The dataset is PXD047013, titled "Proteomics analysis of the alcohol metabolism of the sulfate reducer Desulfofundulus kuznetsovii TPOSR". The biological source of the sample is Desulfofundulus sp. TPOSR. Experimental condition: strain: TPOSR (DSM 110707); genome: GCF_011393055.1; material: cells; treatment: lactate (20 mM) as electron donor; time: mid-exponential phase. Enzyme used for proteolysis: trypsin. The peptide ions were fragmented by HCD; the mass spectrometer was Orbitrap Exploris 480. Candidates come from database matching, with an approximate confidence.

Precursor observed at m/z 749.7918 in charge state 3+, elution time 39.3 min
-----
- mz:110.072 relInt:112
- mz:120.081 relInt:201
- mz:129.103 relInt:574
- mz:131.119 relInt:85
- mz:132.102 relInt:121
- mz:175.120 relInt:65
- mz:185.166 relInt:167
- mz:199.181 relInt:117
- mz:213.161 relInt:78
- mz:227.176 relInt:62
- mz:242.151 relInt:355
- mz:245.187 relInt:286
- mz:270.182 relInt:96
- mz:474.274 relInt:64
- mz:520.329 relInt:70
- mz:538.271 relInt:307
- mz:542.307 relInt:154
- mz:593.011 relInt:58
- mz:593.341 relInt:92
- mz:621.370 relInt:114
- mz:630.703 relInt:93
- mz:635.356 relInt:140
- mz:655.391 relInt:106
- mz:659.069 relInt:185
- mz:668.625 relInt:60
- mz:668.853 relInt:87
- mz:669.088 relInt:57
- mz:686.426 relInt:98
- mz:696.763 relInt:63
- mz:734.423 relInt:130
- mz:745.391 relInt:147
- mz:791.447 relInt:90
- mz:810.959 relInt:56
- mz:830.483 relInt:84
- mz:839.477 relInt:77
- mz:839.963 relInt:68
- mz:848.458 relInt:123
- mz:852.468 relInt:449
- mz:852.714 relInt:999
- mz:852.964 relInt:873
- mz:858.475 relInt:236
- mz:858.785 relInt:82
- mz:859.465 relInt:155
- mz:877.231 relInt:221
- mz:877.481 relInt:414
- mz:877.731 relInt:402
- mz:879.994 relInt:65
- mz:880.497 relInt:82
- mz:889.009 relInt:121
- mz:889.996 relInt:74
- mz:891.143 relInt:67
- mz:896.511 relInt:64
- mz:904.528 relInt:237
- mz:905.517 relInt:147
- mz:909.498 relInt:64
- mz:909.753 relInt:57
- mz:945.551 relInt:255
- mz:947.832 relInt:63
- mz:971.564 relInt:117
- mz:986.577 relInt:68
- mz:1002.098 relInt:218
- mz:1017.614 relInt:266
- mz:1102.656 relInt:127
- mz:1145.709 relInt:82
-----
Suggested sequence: VLGLHDVGLLKPGYKADIILI (firm)
Modifications: none | Mass error: +5.9 ppm | Matched intensity: 25% | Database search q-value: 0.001
Ion assignments: y2 245.187 | b10 1017.614 | b18²⁺ 945.551 | b9 904.528 | b19²⁺ 1002.098 | a2 185.166 | b6 635.356 | b7 734.423 | y10 1102.656 | y1 132.102 | b17²⁺ 889.009 | immonium H 110.072 | b3 270.182 | b8 791.447 | b17-NH3²⁺ 880.497 | b11 1145.709 | b2 213.161 | b5 520.329 | y2-H2O 227.176